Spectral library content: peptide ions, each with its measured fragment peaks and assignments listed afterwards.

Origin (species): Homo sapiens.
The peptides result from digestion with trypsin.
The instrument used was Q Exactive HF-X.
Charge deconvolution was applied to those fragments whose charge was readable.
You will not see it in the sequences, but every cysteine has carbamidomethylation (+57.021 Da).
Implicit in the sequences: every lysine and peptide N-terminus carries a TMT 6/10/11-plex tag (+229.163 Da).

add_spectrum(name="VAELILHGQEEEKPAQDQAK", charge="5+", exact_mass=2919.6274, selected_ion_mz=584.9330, peaks=[(101.071, 138, "Q immonium"), (102.055, 189, "E immonium"), (110.071, 737, "H immonium"), (120.081, 177), (136.076, 323), (175.119, 178), (230.170, 747, "whole tag"), (376.276, 580, "y1"), (447.313, 530, "y2"), (466.252, 213), (471.313, 169), (529.318, 115, "b3"), (557.362, 182, "y3-H2O"), (558.345, 197, "y3-NH3"), (579.334, 152), (642.403, 229, "b4"), (692.384, 148), (693.387, 211), (755.487, 291, "b5"), (764.424, 120), (868.571, 298, "b6"), (893.466, 259), (930.474, 121), (1005.631, 112, "b7"), (1062.653, 115, "b8"), (1077.671, 261), (1191.714, 660), (1262.751, 474), (1319.752, 166, "b10"), (1378.674, 119), (1448.795, 111, "b11"), (1554.719, 244), (1577.839, 172, "b12"), (1596.857, 235), (1752.467, 121), (1752.974, 821), (1907.100, 110, "a13"), (1917.081, 158, "b13-H2O"), (1935.096, 999, "b13"), (2103.185, 122, "b15")])
Estimated probability: 0.99